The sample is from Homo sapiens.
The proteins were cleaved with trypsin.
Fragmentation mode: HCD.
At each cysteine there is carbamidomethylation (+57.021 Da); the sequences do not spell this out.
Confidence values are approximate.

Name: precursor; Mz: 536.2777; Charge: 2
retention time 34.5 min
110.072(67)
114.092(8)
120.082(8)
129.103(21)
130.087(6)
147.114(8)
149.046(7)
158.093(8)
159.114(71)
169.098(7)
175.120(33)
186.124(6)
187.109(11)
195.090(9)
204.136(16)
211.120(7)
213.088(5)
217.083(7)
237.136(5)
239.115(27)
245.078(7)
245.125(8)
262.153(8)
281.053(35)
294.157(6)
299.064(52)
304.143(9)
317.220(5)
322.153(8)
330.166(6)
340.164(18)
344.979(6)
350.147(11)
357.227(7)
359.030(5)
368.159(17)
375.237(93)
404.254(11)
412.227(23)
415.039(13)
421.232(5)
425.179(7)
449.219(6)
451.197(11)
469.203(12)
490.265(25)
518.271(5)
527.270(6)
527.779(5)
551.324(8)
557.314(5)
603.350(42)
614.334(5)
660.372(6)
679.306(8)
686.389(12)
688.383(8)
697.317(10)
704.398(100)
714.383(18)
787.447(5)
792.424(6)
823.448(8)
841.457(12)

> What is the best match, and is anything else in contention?
(ac)-STHTLDLSR [very strong, 99%]

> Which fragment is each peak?
immonium H 110.072, y1-NH3 158.093, y1 175.120, int TH-CO 211.120, b2-H2O 213.088, int TH 239.115, y2-NH3 245.125, y2 262.153, int TLD 330.166, a3 340.164, b3-H2O 350.147, y3-H2O 357.227, b3 368.159, y3 375.237, y7-H2O²⁺ 412.227, y7²⁺ 421.232, b8²⁺ 449.219, b4-H2O 451.197, b4 469.203, y4 490.265, precursor-H2O²⁺ 527.270, y5 603.350, b6-H2O 679.306, y6-H2O 686.389, b6 697.317, y6 704.398, y7-H2O 823.448, y7 841.457

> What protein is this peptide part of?
Galectin-3-binding protein (LGALS3BP, Q08380), residues 129 to 137.

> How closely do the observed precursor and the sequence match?
The expected m/z is 536.2751, making the error +4.9 ppm.

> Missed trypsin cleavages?
None.